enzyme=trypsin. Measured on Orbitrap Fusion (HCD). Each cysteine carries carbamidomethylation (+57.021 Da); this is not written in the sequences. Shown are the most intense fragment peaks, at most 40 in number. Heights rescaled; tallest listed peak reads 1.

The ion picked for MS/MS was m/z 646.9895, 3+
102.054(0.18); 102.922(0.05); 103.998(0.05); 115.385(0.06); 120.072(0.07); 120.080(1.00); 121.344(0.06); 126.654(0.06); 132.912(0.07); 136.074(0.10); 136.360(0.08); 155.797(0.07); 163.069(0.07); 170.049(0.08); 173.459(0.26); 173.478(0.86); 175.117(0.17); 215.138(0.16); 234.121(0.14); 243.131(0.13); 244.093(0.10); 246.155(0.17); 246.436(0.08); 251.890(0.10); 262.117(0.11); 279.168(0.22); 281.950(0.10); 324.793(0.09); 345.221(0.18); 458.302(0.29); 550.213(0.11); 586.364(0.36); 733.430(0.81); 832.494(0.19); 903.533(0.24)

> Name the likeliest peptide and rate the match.
#1 ENNTVSDFEAVFQLVAR, 99%

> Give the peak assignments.
* 102.05 = a1
* 120.08 = F immonium
* 175.12 = y1
* 244.09 = b2
* 246.16 = y2
* 345.22 = y3
* 458.30 = y4
* 586.36 = y5
* 733.43 = y6
* 832.49 = y7
* 903.53 = y8

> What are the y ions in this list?
y1, y2, y3, y4, y5, y6, y7 and y8.

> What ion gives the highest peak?
It is F immonium at m/z 120.080: the immonium ion of phenylalanine.